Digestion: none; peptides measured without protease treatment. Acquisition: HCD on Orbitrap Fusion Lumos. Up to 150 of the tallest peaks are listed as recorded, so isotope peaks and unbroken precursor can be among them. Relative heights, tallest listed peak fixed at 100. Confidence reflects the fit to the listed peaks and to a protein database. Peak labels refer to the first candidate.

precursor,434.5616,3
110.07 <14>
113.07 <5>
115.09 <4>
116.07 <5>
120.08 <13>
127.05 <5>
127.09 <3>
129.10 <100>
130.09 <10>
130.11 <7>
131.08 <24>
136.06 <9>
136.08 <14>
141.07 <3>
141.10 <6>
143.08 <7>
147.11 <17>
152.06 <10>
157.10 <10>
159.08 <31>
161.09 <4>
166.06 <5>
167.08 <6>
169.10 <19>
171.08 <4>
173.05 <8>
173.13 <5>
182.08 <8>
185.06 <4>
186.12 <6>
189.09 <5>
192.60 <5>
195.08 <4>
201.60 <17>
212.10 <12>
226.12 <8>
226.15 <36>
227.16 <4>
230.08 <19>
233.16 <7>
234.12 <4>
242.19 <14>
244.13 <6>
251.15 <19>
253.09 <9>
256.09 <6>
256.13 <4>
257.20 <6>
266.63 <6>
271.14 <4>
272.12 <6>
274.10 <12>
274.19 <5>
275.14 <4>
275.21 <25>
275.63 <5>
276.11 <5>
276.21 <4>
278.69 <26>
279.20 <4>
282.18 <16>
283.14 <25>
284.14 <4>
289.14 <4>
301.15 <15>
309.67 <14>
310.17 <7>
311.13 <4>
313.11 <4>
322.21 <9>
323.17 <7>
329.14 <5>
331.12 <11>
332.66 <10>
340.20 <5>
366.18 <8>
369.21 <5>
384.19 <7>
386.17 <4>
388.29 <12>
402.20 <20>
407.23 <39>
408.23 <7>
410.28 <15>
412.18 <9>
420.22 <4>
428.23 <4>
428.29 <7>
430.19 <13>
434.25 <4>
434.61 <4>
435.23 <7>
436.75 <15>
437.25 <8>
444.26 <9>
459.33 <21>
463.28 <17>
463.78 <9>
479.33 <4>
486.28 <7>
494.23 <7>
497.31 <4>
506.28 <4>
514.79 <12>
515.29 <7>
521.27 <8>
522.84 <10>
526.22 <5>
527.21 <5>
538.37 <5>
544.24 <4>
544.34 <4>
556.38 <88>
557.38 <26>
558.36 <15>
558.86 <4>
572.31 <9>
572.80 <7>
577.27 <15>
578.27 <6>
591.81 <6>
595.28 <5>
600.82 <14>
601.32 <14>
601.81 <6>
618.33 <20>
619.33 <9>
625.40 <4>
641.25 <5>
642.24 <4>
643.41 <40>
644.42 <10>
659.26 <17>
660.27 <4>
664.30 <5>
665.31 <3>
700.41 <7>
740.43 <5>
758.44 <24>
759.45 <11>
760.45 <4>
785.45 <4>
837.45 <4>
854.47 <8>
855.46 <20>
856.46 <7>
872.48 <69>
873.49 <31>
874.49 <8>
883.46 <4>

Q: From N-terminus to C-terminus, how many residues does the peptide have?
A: Its length is 13 residues.

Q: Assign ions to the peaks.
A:
147.11: y1
275.21: y2
388.29: y3
459.33: y4
556.38: y5
278.69: y5++
643.41: y6
322.21: y6++
758.44: y7
872.48: y8
436.75: y8++
486.28: y9++
514.79: y10++
572.31: y11++
600.82: y12++
159.08: b2
274.10: b3
331.12: b4
430.19: b5
544.24: b6
659.26: b7
129.10: y1-H2O
130.09: y1-NH3
257.20: y2-H2O
625.40: y6-H2O
740.43: y7-H2O
854.47: y8-H2O
855.46: y8-NH3
428.23: y8-NH3++
506.28: y10-NH3++
591.81: y12-H2O++
141.07: b2-H2O
256.09: b3-H2O
313.11: b4-H2O
412.18: b5-H2O
526.22: b6-H2O
527.21: b6-NH3
641.25: b7-H2O
642.24: b7-NH3
131.08: a2
402.20: a5
141.10: int(PA-CO)
157.10: int(GV)
169.10: int(PA)
173.05: int(GD)
230.08: int(ND)
242.19: int(LK)
256.13: int(SPA)
271.14: int(GVN)
272.12: int(DGV)
282.18: int(PAL)
329.14: int(VND)
369.21: int(SPAL)
386.17: int(DGVN)
410.28: int(PALK)
130.11: y1-H2O isotope
276.21: y2 isotope
279.20: y5++ isotope
437.25: y8++ isotope
515.29: y10++ isotope
557.38: y5 isotope
572.80: y11++ isotope
601.32: y12++ isotope
644.42: y6 isotope
660.27: b7 isotope
759.45: y7 isotope
760.45: y7 2nd isotope
856.46: y8-NH3 isotope
873.49: y8 isotope
874.49: y8 2nd isotope

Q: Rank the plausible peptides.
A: {"TGDGVNDSPALKK": 0.99}